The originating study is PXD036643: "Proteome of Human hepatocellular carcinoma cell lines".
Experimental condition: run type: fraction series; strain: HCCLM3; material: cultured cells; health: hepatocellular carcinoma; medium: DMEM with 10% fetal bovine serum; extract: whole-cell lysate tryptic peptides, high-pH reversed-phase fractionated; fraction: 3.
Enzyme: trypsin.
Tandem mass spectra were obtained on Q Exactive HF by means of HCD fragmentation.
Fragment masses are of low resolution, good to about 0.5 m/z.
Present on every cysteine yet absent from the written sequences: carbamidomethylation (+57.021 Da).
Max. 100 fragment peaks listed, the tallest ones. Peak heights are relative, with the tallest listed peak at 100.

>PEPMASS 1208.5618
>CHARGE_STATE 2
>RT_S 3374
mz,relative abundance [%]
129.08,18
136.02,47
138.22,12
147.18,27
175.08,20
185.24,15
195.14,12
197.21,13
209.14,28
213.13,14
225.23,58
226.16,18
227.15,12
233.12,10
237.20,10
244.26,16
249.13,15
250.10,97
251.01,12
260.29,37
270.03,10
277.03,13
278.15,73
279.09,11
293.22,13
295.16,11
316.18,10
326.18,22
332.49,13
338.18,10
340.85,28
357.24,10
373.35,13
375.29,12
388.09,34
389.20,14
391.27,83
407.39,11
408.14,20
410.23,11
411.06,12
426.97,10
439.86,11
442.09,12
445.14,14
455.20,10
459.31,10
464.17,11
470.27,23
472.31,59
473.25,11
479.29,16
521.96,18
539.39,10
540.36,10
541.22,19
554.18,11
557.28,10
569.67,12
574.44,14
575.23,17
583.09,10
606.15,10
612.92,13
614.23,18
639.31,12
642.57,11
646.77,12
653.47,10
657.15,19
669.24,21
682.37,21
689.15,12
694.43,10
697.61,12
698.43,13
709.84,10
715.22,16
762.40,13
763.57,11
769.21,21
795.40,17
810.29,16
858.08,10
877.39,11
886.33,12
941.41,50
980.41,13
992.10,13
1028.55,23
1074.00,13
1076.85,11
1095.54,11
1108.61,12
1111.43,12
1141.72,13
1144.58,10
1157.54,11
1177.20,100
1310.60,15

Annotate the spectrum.
147.18  y1+
260.29  y2+
375.29  y3+
472.31  y4+
941.41  y8+
1028.55  y9+
1141.72  y10+
278.15  b2+
391.27  b3+
554.18  b4+
357.24  y3-H2O+
698.43  y6-NH3+
250.10  a2+
136.02  immonium Y
473.25  y4+ isotope

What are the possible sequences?
NYIYEDAYDKLSPENEPDLK (confidence 99%)

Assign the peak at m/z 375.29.
The peak at m/z 375.29 is the ion y3+, which here means the last 3 residues (DLK), charge 1+.

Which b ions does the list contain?
b2, b3 and b4.

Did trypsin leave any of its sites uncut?
The missed-cleavage count is 1, with no cut after K10.